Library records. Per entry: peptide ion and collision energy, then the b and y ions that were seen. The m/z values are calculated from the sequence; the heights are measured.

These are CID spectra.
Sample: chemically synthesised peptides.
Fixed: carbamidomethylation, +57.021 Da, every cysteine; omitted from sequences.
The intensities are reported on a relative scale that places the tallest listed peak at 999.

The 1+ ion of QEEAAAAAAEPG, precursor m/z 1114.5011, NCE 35
600.262 (20) <b6>; 671.299 (40) <b7>; 742.337 (80) <b8>; 813.374 (150) <b9>; 942.416 (999) <b10>

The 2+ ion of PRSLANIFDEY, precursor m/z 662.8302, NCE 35
254.161 (54) <b2>; 263.161 (98) <b5 2+>; 311.124 (87) <y2>; 320.182 (11) <b6 2+>; 341.193 (33) <b3>; 376.724 (109) <b7 2+>; 426.151 (98) <y3>; 450.259 (76) <b8 2+>; 454.277 (98) <b4>; 507.772 (489) <b9 2+>
525.314 (228) <b5>; 572.293 (999) <b10 2+>; 573.219 (413) <y4>; 614.304 (43) <y10 2+>; 639.357 (391) <b6>; 686.303 (87) <y5>; 752.441 (988) <b7>; 800.346 (65) <y6>; 871.383 (76) <y7>; 899.510 (717) <b8>
984.467 (98) <y8>; 1014.537 (576) <b9>; 1071.499 (33) <y9>; 1143.579 (185) <b10>

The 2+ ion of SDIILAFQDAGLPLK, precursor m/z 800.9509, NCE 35
260.197 (24) <y2>; 316.150 (60) <b3>; 357.250 (638) <y3>; 429.234 (120) <b4>; 470.334 (108) <y4>; 527.355 (156) <y5>; 542.318 (180) <b5>; 598.392 (96) <y6>; 613.356 (156) <b6>; 643.379 (120) <y12 2+>
699.921 (36) <y13 2+>; 713.419 (205) <y7>; 757.435 (72) <y14 2+>; 760.424 (253) <b7>; 841.478 (241) <y8>; 888.483 (96) <b8>; 988.546 (541) <y9>; 1003.509 (96) <b9>; 1059.583 (638) <y10>; 1074.547 (156) <b10>
1131.568 (180) <b11>; 1172.667 (337) <y11>; 1244.652 (999) <b12>; 1285.751 (84) <y12>; 1454.789 (301) <b14>

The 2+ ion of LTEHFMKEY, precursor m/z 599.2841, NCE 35
182.081 (80) <y1>; 215.139 (50) <b2>; 285.633 (20) <y4 2+>; 311.124 (50) <y2>; 344.182 (20) <b3>; 380.178 (20) <b6 2+>; 427.697 (90) <y6 2+>; 439.219 (180) <y3>; 444.226 (90) <b7 2+>; 481.241 (140) <b4>
492.218 (180) <y7 2+>; 508.747 (999) <b8 2+>; 542.742 (140) <y8 2+>; 570.259 (190) <y4>; 628.309 (190) <b5>; 717.328 (200) <y5>; 759.349 (290) <b6>; 854.387 (220) <y6>; 887.444 (360) <b7>; 983.429 (130) <y7>
1016.487 (80) <b8>; 1084.477 (10) <y8>

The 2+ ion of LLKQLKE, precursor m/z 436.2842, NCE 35
148.060 (120) <y1>; 227.175 (260) <b2>; 242.168 (50) <b4 2+>; 259.153 (20) <y4 2+>; 276.155 (130) <y2>; 323.200 (330) <y5 2+>; 355.270 (40) <b3>; 362.758 (380) <b6 2+>; 379.742 (230) <y6 2+>; 389.239 (70) <y3>
483.329 (100) <b4>; 517.298 (170) <y4>; 596.413 (250) <b5>; 645.393 (999) <y5>; 724.508 (260) <b6>; 758.477 (120) <y6>

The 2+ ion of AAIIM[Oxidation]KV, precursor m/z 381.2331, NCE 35
118.086 (20) <y1>; 143.081 (290) <b2>; 246.181 (40) <y2>; 256.166 (260) <b3>; 310.196 (999) <y5 2+>; 322.694 (100) <b6 2+>; 345.715 (40) <y6 2+>; 369.250 (120) <b4>; 393.217 (250) <y3>; 506.301 (849) <y4>
516.285 (50) <b5>; 619.385 (839) <y5>; 644.380 (110) <b6>; 690.422 (30) <y6>

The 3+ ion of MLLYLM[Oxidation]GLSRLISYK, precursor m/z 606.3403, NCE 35
245.132 (90) <b2>; 358.216 (50) <b3>; 433.758 (10) <y7 2+>; 518.811 (20) <y9 2+>; 521.279 (20) <b4>; 592.329 (50) <y10 2+>; 597.822 (20) <b10 2+>; 648.871 (140) <y11 2+>; 730.403 (350) <y12 2+>; 786.945 (999) <y13 2+>
843.487 (180) <y14 2+>

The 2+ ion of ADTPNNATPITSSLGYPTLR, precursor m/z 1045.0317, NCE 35
486.303 (500) <y4>; 499.215 (20) <b5>; 613.258 (20) <b6>; 649.367 (110) <y5>; 684.295 (60) <b7>; 703.388 (30) <y13 2+>; 706.388 (270) <y6>; 785.342 (220) <b8>; 819.472 (90) <y7>; 906.504 (90) <y8>
952.000 (220) <y18 2+>; 993.536 (100) <y9>; 995.479 (90) <b10>; 1009.513 (30) <y19 2+>; 1094.584 (200) <y10>; 1096.527 (60) <b11>; 1183.559 (30) <b12>; 1207.668 (10) <y11>; 1270.591 (20) <b13>; 1304.721 (999) <y12>
1383.675 (70) <b14>; 1405.769 (320) <y13>; 1440.697 (50) <b15>; 1476.806 (70) <y14>; 1590.849 (30) <y15>; 1603.760 (280) <b16>; 1914.944 (30) <b19>

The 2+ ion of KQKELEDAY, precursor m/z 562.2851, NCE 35
182.081 (218) <y1>; 253.118 (218) <y2>; 257.161 (77) <b2>; 314.195 (26) <b5 2+>; 368.145 (90) <y3>; 378.716 (166) <b6 2+>; 385.256 (102) <b3>; 436.230 (589) <b7 2+>; 471.748 (999) <b8 2+>; 497.188 (90) <y4>
498.238 (26) <y8 2+>; 514.298 (77) <b4>; 610.272 (115) <y5>; 627.382 (218) <b5>; 739.314 (90) <y6>; 756.425 (423) <b6>; 867.409 (192) <y7>; 871.452 (384) <b7>; 942.489 (205) <b8>; 995.468 (295) <y8>

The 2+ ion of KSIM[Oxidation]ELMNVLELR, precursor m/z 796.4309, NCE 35
288.203 (357) <y2>; 417.246 (285) <y3>; 530.330 (357) <y4>; 531.770 (71) <b9 2+>; 605.296 (71) <b5>; 629.398 (214) <y5>; 632.325 (71) <y10 2+>; 652.833 (143) <b11 2+>; 688.867 (71) <y11 2+>; 718.380 (214) <b6>
732.383 (143) <y12 2+>; 743.441 (642) <y6>; 849.421 (143) <b7>; 874.482 (999) <y7>; 963.464 (71) <b8>; 987.566 (642) <y8>; 1062.532 (143) <b9>; 1116.608 (642) <y9>; 1175.616 (143) <b10>; 1263.644 (285) <y10>
1304.659 (285) <b11>; 1376.728 (143) <y11>; 1417.743 (143) <b12>; 1463.760 (357) <y12>

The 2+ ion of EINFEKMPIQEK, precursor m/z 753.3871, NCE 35
276.155 (73) <y2>; 357.177 (73) <b3>; 404.214 (91) <y3>; 501.768 (54) <y8 2+>; 504.245 (54) <b4>; 517.298 (54) <y4>; 575.302 (109) <y9 2+>; 614.351 (999) <y5>; 615.813 (345) <b10 2+>; 632.324 (690) <y10 2+>
633.288 (164) <b5>; 680.334 (36) <b11 2+>; 688.866 (164) <y11 2+>; 745.391 (672) <y6>; 761.383 (36) <b6>; 873.486 (599) <y7>; 892.423 (363) <b7>; 989.476 (36) <b8>; 1002.529 (472) <y8>; 1102.560 (145) <b9>
1149.597 (218) <y9>; 1230.619 (91) <b10>; 1263.640 (145) <y10>; 1359.661 (109) <b11>

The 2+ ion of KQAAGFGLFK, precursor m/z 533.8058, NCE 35
257.161 (50) <b2>; 294.181 (120) <y2>; 328.198 (40) <b3>; 370.211 (20) <y7 2+>; 387.219 (20) <b8 2+>; 399.235 (40) <b4>; 405.729 (20) <y8 2+>; 407.265 (20) <y3>; 456.257 (20) <b5>; 460.753 (529) <b9 2+>
464.287 (110) <y4>; 469.758 (70) <y9 2+>; 603.325 (30) <b6>; 611.355 (50) <y5>; 660.346 (20) <b7>; 668.377 (190) <y6>; 739.414 (260) <y7>; 773.430 (170) <b8>; 810.451 (959) <y8>; 920.499 (310) <b9>
938.509 (999) <y9>